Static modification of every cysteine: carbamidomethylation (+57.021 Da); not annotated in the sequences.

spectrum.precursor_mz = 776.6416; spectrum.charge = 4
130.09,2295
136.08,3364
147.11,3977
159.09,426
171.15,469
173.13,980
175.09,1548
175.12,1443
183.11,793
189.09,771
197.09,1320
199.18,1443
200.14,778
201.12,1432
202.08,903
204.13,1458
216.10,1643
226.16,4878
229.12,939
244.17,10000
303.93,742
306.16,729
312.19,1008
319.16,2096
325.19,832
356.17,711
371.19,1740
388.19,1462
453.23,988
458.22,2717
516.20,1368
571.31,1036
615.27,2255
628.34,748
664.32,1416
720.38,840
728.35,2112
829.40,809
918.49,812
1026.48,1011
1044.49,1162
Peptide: FAHCVITSQVVNSADEAKEVAFDVEIPK, 90%
Modifications: only the fixed ones
Error: +1.3 ppm
Matched intensity: 51%
Species: Equus caballus
Neutral mass: 3102.537 Da
Order not shown by the fragments: F1-H3, S8-Q9, V10-V20, A21-I26
Labelled peaks: 147.11 (y1); 244.17 (y2); 918.49 (y8); 356.17 (b3); 516.20 (b4); 615.27 (b5); 728.35 (b6); 829.40 (b7); 1044.49 (b9); 130.09 (y1-17); 226.16 (y2-18); 1026.48 (b9-18); 458.22 (internal EAKE)

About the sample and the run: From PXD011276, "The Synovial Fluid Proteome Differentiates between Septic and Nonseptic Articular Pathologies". The sample originates from Equus caballus. Recorded for this sample: material: synovial fluid; health: healthy; collection: post mortem, abattoir; extract: ProteoMiner low-abundance protein enrichment, on-bead tryptic digest. Digestion of the proteins employed trypsin. Instrument of acquisition: Q Exactive.